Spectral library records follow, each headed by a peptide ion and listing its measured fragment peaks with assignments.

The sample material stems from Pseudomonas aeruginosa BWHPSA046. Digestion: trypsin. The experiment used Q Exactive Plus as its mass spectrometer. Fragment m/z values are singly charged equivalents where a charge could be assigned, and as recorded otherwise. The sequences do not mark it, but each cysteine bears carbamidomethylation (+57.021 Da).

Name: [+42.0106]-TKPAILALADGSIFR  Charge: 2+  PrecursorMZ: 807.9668
-----
1) 1615.916 (30)
2) 1597.892 (10)
3) 1572.921 (15)
4) 1471.868 (13) [y14]
5) 1343.771 (100) [y13]
6) 1300.768 (11)
7) 1257.763 (8)
8) 1203.676 (23)
9) 1175.672 (12) [y11]
10) 1129.673 (35)
11) 1090.588 (34)
12) 1062.597 (39) [y10]
13) 1030.602 (53)
14) 1013.577 (9)
15) 987.596 (15)
16) 977.504 (19)
17) 949.512 (37) [y9]
18) 929.560 (10)
19) 878.471 (20) [y8]
20) 816.468 (24)
21) 765.387 (20) [y7]
22) 717.403 (21)
23) 694.352 (10) [y6]
24) 668.371 (8)
25) 579.324 (20) [y5]
26) 546.300 (20)
27) 486.268 (13)
28) 469.242 (10)
29) 346.183 (9)
30) 315.167 (23)
31) 297.157 (16)
32) 282.181 (9) [int. PAI]
33) 230.150 (19)
34) 216.098 (12)
35) 198.088 (10)
36) 175.119 (12) [y1]
37) 169.097 (9)
38) 129.103 (50)
39) 127.087 (22)
40) 120.081 (10) [imm(F)]
-----
Assignment confidence: fairly high

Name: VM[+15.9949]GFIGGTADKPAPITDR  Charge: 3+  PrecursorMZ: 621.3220
-----
1) 1762.877 (15) [y17]
2) 1615.846 (100) [y16]
3) 1411.759 (52) [y14]
4) 1298.673 (76) [y13]
5) 1240.635 (28)
6) 1222.589 (16)
7) 1012.551 (9) [y9]
8) 971.504 (18)
9) 897.520 (13) [y8]
10) 896.421 (8)
11) 823.399 (7)
12) 785.504 (8)
13) 779.915 (6) [y15^2+]
14) 769.422 (89) [y7]
15) 757.442 (6)
16) 729.382 (6)
17) 629.367 (6)
18) 614.353 (11)
19) 601.330 (17) [y5]
20) 599.868 (6)
21) 560.279 (11)
22) 451.200 (6) [b4]
23) 423.208 (9) [a4]
24) 352.134 (10) [int. M[+15.9949]GF]
25) 304.136 (7) [b3]
26) 271.142 (8)
27) 247.112 (14) [b2]
28) 244.129 (7) [y4-NH3^2+]
29) 243.146 (15)
30) 230.085 (10)
31) 226.119 (12)
32) 187.145 (7)
33) 185.166 (12)
34) 183.113 (8) [b2-CH4SO]
35) 175.119 (22) [y1]
36) 166.086 (55)
37) 143.118 (11)
38) 136.076 (8)
39) 133.061 (6)
40) 129.103 (26)
-----
Assignment confidence: high

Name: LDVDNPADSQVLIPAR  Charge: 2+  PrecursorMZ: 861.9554
-----
1) 1280.679 (7) [y12]
2) 1166.652 (100) [y11]
3) 986.542 (7)
4) 934.456 (9)
5) 883.531 (22) [y8]
6) 807.413 (7)
7) 668.440 (11) [y6]
8) 512.239 (6)
9) 464.246 (11)
10) 456.294 (14) [y4]
11) 425.339 (6)
12) 404.317 (6)
13) 394.255 (6)
14) 343.209 (90) [y3]
15) 316.129 (17)
16) 284.122 (6) [int. PAD]
17) 276.100 (6)
18) 270.180 (6)
19) 245.027 (5)
20) 240.476 (5)
21) 229.119 (14) [b2]
22) 175.119 (11) [y1]
23) 168.315 (5)
24) 136.075 (6)
-----
Assignment confidence: high